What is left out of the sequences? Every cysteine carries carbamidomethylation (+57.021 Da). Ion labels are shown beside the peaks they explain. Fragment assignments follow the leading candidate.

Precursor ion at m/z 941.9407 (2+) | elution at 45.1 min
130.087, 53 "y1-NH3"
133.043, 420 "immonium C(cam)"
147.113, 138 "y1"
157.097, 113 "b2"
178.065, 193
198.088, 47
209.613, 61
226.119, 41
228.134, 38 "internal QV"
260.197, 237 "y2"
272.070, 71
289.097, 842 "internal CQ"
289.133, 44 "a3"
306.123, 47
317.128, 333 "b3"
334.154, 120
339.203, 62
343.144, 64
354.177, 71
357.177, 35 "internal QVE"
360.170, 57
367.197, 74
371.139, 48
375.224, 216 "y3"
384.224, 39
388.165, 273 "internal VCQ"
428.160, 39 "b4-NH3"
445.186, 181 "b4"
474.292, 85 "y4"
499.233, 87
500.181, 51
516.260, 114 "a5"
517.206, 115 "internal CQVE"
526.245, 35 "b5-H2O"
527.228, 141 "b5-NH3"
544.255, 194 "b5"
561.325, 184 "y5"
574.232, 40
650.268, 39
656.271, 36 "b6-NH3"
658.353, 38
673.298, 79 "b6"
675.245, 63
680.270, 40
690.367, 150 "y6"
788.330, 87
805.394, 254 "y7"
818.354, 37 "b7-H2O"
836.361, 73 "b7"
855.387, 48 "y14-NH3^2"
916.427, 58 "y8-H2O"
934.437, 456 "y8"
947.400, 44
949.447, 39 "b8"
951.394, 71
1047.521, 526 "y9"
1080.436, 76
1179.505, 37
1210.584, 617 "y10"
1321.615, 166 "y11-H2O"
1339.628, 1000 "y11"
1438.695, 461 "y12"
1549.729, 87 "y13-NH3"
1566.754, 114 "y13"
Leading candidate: GVCQVEYLEDESVDIK [very high, 99%]
Modifications: only the fixed ones
Calculated monoisotopic mass: 1881.8666 Da
Matched intensity: 83%
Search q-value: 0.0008
Organism: Synechocystis sp.
Order taken from the database: G1-V2

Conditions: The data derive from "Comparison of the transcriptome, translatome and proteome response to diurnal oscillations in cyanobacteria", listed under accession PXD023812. The biological material was derived from Synechocystis sp. PCC 6803 substr. GT-I. Recorded for this sample: strain: PCC 6803 substrain GT-I; material: cells; medium: BG-11; setting: turbidostat photobioreactor, artificial day-night light regime, 7% CO2. Protease: trypsin. The instrument in this experiment was Q Exactive HF; ions were fragmented by HCD.